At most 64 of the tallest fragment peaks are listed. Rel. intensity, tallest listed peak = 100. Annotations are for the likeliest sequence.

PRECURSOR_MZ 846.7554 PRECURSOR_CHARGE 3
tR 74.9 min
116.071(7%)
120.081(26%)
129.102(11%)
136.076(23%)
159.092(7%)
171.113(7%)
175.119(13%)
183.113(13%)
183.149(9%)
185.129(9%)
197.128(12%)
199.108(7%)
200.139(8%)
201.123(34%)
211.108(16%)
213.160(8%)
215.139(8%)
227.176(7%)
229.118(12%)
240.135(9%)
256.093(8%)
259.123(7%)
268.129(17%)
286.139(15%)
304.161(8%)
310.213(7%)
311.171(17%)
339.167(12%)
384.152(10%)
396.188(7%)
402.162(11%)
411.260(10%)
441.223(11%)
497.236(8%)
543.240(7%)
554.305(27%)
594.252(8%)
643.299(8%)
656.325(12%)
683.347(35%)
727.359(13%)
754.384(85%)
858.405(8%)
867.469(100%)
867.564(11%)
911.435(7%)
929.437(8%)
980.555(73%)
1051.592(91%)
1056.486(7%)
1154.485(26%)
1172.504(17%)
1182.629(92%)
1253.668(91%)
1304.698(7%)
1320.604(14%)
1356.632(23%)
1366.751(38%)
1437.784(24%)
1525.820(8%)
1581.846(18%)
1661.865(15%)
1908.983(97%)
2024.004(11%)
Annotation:
175.119: y1
304.161: y2
441.223: y3
554.305: y4
683.347: y5
754.384: y6
867.469: y7
980.555: y8
1051.592: y9
1182.629: y10
1253.668: y11
1366.751: y12
1437.784: y13
1581.846: y15
1908.983: y18
2024.004: y19
229.118: b2
286.139: b3
1172.504: b13
1356.632: b15
211.108: b2-H2O
268.129: b3-H2O
339.167: b4-H2O
396.188: b5-H2O
497.236: b6-H2O
201.123: a2
171.113: internal-PT-CO
185.129: internal-AL
199.108: internal-PT
227.176: internal-II
543.240: internal-PTEGSA
Putative peptide: EVGAGTDPTEGSALAMAIIAELHER - 99%
Elemental formula: C107H176N30O39S
Calculated mass: 2537.2432 Da
Intensity explained: 74%
Bonds covered: 18 of 24
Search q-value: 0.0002
Peptide ends: one end was not made by the enzyme
Stretches of unproven order: E1-V2, A4-T6, P8-E10, G11-S12

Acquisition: The digest was prepared with trypsin. Which instrument? Orbitrap Exploris 480.